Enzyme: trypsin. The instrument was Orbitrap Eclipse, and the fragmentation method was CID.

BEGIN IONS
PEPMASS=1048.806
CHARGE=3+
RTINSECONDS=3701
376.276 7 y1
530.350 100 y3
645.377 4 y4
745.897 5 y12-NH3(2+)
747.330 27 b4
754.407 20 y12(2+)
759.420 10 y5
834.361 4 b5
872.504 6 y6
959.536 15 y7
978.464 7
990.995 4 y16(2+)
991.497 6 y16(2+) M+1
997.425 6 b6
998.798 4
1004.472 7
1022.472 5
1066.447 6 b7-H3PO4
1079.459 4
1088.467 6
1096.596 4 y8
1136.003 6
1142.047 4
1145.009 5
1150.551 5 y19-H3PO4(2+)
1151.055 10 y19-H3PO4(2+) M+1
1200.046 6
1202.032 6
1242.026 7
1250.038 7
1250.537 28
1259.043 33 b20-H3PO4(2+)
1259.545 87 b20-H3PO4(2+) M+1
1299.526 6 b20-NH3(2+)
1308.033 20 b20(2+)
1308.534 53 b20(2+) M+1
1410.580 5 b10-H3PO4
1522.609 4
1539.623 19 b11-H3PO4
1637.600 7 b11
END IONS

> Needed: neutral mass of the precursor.
3143.396 Da, which is the difference m/z − 1.00728 multiplied by 3.

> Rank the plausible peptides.
(tmt)-C(cam)NQDSYS(ph)TNEEPLSNHSINDPGK(tmt), good

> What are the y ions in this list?
y1, y3, y4, y5, y6, y7, y8, y12 and y16.

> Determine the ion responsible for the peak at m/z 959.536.
The peak at m/z 959.536 is assigned to y7, which represents the last 7 residues (SINDPGK), charge 1+.

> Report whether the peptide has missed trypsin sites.
No site was missed.